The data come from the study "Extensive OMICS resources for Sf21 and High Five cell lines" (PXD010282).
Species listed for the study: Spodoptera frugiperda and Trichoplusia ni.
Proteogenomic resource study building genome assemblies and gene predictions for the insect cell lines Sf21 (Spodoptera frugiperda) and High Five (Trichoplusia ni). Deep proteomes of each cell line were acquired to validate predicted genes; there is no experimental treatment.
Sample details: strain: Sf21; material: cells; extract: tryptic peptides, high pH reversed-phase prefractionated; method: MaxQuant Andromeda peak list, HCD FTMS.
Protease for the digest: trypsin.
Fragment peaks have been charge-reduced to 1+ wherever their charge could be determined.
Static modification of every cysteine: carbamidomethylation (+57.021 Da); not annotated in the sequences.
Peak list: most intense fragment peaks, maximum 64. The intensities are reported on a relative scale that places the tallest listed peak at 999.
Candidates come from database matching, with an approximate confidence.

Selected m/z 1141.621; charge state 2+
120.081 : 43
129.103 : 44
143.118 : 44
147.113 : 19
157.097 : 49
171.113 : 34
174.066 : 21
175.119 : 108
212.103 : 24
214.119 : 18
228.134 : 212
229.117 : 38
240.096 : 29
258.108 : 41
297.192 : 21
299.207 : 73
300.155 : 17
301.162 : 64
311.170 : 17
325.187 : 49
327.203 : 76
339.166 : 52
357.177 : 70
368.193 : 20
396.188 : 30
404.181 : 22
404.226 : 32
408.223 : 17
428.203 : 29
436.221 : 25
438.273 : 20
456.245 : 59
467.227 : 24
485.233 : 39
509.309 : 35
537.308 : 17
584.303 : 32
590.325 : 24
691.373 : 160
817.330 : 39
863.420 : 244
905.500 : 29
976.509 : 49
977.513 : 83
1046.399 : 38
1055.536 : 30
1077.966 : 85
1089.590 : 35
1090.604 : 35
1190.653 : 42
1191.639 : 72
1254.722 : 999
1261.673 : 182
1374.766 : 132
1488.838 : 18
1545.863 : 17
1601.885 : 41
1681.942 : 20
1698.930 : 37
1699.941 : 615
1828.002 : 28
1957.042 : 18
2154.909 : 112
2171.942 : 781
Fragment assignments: 175.119 [y1 +R] | 404.226 [y3 +TQ] | 590.325 [y5 +SV] | 691.373 [y6 +T] | 863.420 [y8 +GD] | 976.509 [y9 +I] | 1089.590 [y10 +L] | 1261.673 [y12 +AT] | 1374.766 [y13 +L] | 1601.885 [y16 +GGL] | 1698.930 [y17 +P] | 157.097 [b2 +GV] | 228.134 [b3 +A] | 327.203 [b4 +V] | 456.245 [b5 +E] | 584.303 [b6 +Q] | 129.103 [a2] | 299.207 [a4] | 212.103 [internal-PGG] | 300.155 [internal-AVE] | 325.187 [internal-PGGL] | 339.166 [internal-VEQ-H2O] | 357.177 [internal-VEQ] | 438.273 [internal-PGGLL] | 509.309 [internal-PGGLLA]
Interpretation: GVAVEQPGGLLATLIGDTSVTQR
Est. probability: 99%
PTMs: none
Chemical formula: C98H168N28O34
Intensity explained: 34%
Backbone bonds with an ion: 15 of 22
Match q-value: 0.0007
Measured neutral mass: 2281.227 Da
Residues whose order the peaks leave open: G1-V2, G8-L10, A12-T13, G16-D17, S19-V20, T21-Q22